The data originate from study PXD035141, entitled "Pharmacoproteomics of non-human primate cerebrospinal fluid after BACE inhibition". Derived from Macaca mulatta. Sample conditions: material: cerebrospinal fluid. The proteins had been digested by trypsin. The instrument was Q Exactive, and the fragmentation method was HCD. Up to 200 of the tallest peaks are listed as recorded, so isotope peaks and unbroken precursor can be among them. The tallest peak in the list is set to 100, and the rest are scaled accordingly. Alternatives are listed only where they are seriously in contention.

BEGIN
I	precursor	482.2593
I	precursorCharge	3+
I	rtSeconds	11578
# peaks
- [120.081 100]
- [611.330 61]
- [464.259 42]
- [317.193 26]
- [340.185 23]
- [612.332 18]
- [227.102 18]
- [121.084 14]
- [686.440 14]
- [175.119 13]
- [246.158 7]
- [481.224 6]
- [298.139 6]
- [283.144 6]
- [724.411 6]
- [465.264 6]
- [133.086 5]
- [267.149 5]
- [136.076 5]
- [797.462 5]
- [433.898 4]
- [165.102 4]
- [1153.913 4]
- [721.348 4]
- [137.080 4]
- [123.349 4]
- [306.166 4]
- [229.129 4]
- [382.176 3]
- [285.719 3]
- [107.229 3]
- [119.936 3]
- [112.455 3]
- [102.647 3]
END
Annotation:
120.081	imm. F
121.084	imm. F isotope
136.076	imm. Y
175.119	y1
227.102	internal-PE
229.129	y2-NH3
246.158	y2
283.144	a2
298.139	internal-APE
306.166	y5^2
317.193	y3
340.185	internal-PEL
382.176	b3
464.259	y4
465.264	y4 isotope
611.330	y5
612.332	y5 isotope
721.348	b6
724.411	y6
Suggested sequence: FYAPELLFFAAR (99%)
PTMs: none; Formula: C73H101N15O16; Error: +0.7 ppm; Precursor neutral mass: 1443.756 Da; Peptide ends: one end was not made by the enzyme; Stretches of unproven order: F1-A3, P4-L6